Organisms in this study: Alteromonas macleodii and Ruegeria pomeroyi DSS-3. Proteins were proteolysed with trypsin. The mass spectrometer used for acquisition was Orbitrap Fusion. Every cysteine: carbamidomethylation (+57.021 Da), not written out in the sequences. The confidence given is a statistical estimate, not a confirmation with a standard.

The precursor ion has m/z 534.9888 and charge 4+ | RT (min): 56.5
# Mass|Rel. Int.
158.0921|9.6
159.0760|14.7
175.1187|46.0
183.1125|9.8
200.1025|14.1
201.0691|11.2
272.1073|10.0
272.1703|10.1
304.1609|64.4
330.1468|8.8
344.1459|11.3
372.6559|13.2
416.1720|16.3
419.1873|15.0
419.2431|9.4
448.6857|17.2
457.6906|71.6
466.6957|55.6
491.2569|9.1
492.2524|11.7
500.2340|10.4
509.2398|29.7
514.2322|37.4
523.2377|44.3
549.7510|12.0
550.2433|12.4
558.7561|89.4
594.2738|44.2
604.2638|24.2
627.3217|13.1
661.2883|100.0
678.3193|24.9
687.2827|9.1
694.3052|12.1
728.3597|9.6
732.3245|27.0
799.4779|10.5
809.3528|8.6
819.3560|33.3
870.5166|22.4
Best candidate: DRDYHGSTLAAMSAGGQDER (firm)
Monoisotopic mass: 2135.9290 Da; Precursor mass error: -1.4 ppm; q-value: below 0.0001; Protein: Taurine--pyruvate aminotransferase (tpa, Q5LVM7)
Peak annotations:
ion	m/z
y1-NH3	158.09
SA internal	159.08
y1	175.12
y2	304.16
b5++	344.15
b6++	372.66
b7++	416.17
y3	419.19
b8-H2O++	457.69
b8++	466.70
b9-H2O++	514.23
b9++	523.24
b10-H2O++	549.75
b10-NH3++	550.24
b10++	558.76
b11++	594.27
y5	604.26
y6	661.29
b5	687.28
b13-H2O++	694.31
y7	732.32
y8	819.36